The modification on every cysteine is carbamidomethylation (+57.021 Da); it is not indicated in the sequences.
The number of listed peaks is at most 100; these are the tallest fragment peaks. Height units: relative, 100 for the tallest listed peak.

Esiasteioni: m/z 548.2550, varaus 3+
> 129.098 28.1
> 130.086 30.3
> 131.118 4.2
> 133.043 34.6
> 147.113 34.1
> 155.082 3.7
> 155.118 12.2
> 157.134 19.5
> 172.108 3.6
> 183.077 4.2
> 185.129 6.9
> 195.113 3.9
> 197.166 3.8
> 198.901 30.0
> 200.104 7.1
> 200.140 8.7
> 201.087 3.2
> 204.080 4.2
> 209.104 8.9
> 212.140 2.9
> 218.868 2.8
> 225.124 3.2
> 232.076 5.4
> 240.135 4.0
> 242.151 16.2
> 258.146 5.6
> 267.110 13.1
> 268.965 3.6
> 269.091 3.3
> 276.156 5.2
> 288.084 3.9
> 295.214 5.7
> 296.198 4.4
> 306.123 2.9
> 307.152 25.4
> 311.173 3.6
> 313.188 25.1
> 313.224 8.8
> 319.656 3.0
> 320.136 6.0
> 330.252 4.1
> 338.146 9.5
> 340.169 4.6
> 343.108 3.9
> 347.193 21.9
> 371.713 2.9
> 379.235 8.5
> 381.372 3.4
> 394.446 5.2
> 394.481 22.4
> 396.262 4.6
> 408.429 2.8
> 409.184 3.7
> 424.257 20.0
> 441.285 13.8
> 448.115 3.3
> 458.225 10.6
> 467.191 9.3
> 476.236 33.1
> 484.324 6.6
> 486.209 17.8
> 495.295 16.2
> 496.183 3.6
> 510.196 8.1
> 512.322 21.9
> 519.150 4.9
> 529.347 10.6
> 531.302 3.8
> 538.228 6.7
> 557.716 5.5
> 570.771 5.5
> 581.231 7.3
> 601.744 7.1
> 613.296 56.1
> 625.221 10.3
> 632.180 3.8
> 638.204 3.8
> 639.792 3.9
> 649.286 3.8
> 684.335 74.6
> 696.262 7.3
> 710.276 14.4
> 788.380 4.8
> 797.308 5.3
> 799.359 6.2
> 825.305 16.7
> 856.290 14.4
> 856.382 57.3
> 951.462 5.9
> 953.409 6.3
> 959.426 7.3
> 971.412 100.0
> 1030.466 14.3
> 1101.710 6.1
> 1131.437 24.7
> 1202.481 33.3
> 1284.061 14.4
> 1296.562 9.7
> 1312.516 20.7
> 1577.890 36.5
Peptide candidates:
1. KALQACN(deam)GDAHEAEK, almost certain
Precursor mass error: +0.9 ppm
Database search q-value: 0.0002
Observed mass: 1641.743 Da
Explained peaks: y9 971.412; y6 684.335; y8 856.382; y5 613.296; immonium C(cam) 133.043; y1 147.113; y11 1202.481; y4 476.236; y1-17 130.086; y5^2+ 307.152; int. ALQ 313.188; y10 1131.437; b5 512.322; y3 347.193; y12-18 1312.516; b4-17 424.257; int. AL-28 157.134; y9^2+ 486.209; b5-17 495.295; int. LQ 242.151; b10 1030.466; b4 441.285; int. HE 267.110; y4-18 458.225; b12 1296.562; int. AHE 338.146; int. HEAE 467.191; int. AH 209.104; b3 313.224; b2 200.140; b9 959.426; y11^2+ 601.744; int. QA 200.104; int. AL 185.129; a5 484.324; y9-18 953.409; y7 799.359; int. AHE-18 320.136; b3-18 295.214; y2-18 258.146; y10-17^2+ 557.716; int. AC 232.076; y2 276.156; b3-17 296.198; int. EA-18 183.077; int. AC-28 204.080; int. N(deam)GD 288.084; int. AHEA 409.184; int. QA-28 172.108; int. CN(deam)GD 448.115; int. EA 201.087; b4-18^2+ 212.140

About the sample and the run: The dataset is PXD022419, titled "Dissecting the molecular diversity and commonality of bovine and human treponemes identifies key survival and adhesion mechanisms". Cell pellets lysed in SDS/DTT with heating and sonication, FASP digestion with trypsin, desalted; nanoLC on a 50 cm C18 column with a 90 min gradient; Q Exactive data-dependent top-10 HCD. Recorded for this sample: organism: Treponema phagedenis; material: cell pellet. The peptides come from proteins digested with trypsin. Instrument = Q Exactive.